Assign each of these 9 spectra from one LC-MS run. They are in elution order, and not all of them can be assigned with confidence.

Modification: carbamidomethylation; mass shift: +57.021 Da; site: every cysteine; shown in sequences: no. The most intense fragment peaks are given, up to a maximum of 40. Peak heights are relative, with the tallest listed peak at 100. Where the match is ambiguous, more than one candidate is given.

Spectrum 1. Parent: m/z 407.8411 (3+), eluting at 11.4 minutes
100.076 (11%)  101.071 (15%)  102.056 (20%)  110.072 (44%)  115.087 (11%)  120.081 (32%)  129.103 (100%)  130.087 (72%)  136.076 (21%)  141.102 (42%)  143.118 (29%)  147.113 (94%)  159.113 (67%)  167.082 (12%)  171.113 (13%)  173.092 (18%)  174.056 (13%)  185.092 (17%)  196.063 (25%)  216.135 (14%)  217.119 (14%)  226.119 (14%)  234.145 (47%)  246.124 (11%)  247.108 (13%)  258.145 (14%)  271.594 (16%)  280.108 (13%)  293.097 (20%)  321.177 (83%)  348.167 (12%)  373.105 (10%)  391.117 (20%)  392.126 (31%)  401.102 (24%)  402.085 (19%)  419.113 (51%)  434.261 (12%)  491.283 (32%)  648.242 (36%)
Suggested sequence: none found

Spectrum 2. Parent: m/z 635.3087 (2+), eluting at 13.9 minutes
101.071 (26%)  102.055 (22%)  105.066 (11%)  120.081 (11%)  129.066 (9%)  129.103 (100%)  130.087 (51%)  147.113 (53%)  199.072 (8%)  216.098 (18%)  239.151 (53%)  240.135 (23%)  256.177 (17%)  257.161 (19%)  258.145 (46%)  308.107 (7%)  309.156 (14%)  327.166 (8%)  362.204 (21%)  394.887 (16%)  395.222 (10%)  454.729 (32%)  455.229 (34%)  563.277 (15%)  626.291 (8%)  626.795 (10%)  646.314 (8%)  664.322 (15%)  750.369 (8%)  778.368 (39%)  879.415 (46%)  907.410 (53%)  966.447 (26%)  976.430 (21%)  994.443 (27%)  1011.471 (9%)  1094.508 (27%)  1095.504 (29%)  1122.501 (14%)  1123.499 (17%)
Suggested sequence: unidentified

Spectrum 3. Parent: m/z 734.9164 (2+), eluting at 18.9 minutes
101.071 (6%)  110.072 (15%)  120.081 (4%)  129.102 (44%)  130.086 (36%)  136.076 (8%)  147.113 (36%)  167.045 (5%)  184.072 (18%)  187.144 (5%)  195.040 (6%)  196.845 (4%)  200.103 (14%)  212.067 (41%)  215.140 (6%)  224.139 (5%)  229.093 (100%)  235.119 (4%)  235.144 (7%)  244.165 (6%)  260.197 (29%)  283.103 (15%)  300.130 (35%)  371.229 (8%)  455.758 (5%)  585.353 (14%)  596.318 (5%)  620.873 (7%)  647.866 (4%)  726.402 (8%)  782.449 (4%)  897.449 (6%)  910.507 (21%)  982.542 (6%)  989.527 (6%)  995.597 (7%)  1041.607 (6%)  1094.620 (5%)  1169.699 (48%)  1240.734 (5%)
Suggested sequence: NNAPSKREIAQLK 0.90
Modifications: none | Elemental formula: C62H109N21O20 | Monoisotopic mass: 1467.8158 Da | Bonds covered: 5 of 12 | Residues the ladder does not order: P4-E8, I9-Q11
Peaks accounted for: Imm-Q = 101.071 | y1-18 = 129.102 | y1-17 = 130.086 | y1 = 147.113 | int(AQ) = 200.103 | b2-17 = 212.067 | b2 = 229.093 | y2 = 260.197 | b3-17 = 283.103 | b3 = 300.130 | y3-17 = 371.229 | y10^2 = 585.353 | b11-18^2 = 596.318 | y11^2 = 620.873 | p-17^2 = 726.402 | b8 = 897.449 | y10 = 1169.699 | y11 = 1240.734

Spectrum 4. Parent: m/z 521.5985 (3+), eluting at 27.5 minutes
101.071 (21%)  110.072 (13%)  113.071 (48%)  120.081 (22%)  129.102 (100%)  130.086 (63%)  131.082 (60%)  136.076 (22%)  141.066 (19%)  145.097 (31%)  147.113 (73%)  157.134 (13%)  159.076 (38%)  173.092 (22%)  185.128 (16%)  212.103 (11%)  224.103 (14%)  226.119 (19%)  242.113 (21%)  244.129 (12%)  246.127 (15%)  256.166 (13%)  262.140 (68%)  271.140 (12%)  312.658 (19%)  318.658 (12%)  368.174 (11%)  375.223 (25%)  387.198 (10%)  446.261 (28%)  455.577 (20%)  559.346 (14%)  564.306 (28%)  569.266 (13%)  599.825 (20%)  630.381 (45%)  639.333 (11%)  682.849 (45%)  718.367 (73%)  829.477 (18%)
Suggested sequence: unassigned

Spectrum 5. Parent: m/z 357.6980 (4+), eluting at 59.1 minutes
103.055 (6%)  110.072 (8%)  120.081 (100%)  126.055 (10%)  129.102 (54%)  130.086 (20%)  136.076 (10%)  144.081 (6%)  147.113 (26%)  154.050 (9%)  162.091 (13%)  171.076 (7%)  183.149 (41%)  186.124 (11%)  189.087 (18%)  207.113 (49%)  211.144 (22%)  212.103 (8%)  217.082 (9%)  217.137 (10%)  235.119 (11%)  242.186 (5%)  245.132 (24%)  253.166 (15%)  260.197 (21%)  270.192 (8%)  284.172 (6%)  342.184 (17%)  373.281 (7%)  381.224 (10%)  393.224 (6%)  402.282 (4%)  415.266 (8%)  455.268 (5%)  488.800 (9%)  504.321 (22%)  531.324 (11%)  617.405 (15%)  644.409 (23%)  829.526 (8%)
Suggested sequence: no reliable match

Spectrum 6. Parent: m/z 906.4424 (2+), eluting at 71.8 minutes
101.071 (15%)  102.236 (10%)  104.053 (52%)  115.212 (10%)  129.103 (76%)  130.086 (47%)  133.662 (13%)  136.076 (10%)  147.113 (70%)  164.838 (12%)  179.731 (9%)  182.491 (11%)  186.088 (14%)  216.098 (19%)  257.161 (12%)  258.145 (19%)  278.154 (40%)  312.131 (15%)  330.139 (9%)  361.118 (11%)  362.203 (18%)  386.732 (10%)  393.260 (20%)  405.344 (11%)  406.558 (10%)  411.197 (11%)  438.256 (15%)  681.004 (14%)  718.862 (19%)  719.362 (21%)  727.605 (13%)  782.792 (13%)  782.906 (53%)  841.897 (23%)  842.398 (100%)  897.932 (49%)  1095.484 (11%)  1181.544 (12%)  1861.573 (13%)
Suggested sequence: no reliable match

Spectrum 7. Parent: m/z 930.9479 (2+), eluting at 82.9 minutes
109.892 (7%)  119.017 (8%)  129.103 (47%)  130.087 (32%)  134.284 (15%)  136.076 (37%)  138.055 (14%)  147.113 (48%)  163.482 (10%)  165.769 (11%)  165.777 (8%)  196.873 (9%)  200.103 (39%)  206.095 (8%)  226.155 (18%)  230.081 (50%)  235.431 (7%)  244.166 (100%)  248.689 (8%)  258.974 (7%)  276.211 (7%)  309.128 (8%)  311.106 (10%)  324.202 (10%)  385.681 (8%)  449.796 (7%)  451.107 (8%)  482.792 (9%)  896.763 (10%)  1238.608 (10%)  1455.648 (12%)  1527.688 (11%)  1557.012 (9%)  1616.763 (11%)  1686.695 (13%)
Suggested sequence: none found

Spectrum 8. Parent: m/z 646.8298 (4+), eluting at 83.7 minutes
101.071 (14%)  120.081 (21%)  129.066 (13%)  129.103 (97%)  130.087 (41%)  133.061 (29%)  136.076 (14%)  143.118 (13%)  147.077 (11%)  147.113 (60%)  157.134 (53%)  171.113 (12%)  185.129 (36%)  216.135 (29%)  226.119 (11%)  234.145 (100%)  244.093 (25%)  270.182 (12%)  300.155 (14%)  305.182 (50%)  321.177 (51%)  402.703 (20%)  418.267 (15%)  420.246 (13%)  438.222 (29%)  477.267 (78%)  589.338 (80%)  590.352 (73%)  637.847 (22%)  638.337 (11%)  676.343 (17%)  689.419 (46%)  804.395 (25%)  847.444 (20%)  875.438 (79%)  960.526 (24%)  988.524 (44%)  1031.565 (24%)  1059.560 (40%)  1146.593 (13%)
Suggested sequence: no reliable match

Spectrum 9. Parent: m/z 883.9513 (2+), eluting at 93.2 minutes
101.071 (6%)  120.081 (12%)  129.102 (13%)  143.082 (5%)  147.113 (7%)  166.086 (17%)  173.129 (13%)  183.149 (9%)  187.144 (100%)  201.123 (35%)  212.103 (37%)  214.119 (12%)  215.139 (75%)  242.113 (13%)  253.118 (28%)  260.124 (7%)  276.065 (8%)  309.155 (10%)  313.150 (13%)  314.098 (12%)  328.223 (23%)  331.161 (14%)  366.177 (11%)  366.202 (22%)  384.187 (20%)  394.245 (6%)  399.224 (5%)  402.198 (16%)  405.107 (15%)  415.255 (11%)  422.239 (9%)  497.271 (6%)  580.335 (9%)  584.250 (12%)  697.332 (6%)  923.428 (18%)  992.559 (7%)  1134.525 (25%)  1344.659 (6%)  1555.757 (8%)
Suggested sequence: not identified

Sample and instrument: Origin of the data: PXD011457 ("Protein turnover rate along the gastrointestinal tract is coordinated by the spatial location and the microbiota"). Source species: Mus musculus. The peptides come from proteins digested with trypsin. Tandem mass spectra were obtained by HCD.